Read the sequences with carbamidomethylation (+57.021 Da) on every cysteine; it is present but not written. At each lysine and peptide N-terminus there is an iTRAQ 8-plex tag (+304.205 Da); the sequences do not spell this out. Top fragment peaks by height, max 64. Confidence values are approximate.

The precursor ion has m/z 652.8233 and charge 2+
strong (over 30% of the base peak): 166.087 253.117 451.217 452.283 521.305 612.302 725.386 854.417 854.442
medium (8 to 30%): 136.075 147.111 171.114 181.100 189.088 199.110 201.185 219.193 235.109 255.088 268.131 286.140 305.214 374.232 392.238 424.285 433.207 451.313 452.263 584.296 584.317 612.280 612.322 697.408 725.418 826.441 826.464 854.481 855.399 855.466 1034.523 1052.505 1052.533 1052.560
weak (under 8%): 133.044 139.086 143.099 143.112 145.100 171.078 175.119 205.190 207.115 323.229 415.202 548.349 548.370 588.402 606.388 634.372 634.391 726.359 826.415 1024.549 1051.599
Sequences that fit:
1) FCLEPTSF (99%)
Chemical formula: C53[13C]7H89N12[15N]O17S
Explained intensity: 44%
Bonds covered: 6 of 7
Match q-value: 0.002
Order not fixed by the main ion series: P5-T6
Annotation:
854.442 b4
451.217 y4
452.283 b1
253.117 y2
612.302 b2
725.386 b3
166.087 y1
584.317 a2
697.408 a3
424.285 a1
1034.523 b6-H2O
826.441 a4
189.088 int(TS)
286.140 int(PTS)
1052.533 b6
235.109 y2-H2O
433.207 y4-H2O

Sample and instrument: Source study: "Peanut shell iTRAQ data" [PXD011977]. This sample is of Arachis hypogaea origin. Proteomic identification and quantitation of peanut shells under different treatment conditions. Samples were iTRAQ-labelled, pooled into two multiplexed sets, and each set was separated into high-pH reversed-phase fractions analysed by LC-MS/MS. Experimental condition: run type: fraction series; material: shell; extract: high-pH reversed-phase peptide fraction; itraq channels: mixed treatment conditions. Protein cleavage by trypsin. The instrument used was TripleTOF 5600.